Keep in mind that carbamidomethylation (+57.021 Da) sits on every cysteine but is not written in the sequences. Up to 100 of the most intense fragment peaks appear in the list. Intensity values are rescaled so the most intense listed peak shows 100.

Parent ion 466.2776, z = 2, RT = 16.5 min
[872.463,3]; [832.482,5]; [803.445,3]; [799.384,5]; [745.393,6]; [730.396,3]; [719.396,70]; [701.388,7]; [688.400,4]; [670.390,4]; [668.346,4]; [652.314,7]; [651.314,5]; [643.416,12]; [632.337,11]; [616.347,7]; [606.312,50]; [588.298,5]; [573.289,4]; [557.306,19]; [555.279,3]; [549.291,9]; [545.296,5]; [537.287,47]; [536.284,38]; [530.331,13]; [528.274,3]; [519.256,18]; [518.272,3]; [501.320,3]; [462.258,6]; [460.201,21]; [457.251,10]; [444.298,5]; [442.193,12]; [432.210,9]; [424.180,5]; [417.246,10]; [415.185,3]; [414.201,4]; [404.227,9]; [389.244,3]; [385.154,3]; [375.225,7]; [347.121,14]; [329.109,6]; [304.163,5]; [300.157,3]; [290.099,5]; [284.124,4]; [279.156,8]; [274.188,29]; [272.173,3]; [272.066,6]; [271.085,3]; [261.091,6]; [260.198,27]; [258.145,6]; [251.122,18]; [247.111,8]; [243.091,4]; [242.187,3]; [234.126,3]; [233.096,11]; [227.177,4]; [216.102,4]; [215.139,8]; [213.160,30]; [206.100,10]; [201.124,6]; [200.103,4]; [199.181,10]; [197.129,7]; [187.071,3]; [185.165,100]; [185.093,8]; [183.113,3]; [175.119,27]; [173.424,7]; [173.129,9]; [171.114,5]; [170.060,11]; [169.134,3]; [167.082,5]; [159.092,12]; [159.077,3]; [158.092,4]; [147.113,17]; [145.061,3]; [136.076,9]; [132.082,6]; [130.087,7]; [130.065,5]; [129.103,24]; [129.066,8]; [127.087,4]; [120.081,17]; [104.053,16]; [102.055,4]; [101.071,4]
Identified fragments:
129.103: y1-H2O
130.087: y1-NH3
147.113: y1
185.165: a2
213.160: b2
242.187: y2-H2O
258.145: internal-IGS
260.198: y2
290.099: internal-SSD
347.121: internal-GSSD
375.225: y3
462.258: y4
549.291: y5
588.298: y6-H2O
606.312: y6
701.388: y7-H2O
719.396: y7
832.482: y8
Putative IDs: {"VIIGSSDLK": 0.99}
Elemental formula: C41H74N10O14
Precursor mass error: +2.2 ppm
Explained intensity: 37%
Backbone bonds with an ion: 8 of 8
From protein: DEAD-box ATP-dependent RNA helicase 20 (RH20, Q9C718)
Position in protein: 305-313
Measured neutral mass: 930.541 Da
Order not fixed by the main ion series: none

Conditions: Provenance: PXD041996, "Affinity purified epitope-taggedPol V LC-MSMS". organism=Arabidopsis thaliana. RNA polymerase V was affinity purified from an Arabidopsis thaliana T87 cell line stably expressing FLAG-tagged NRPE1 and analysed by LC-MS/MS to confirm its subunit composition, supporting a cryo-EM structure of the Pol V elongation complex bound to KTF1. A single run was acquired. Peptides were produced with trypsin as the protease. Run on Q Exactive, fragmented with HCD.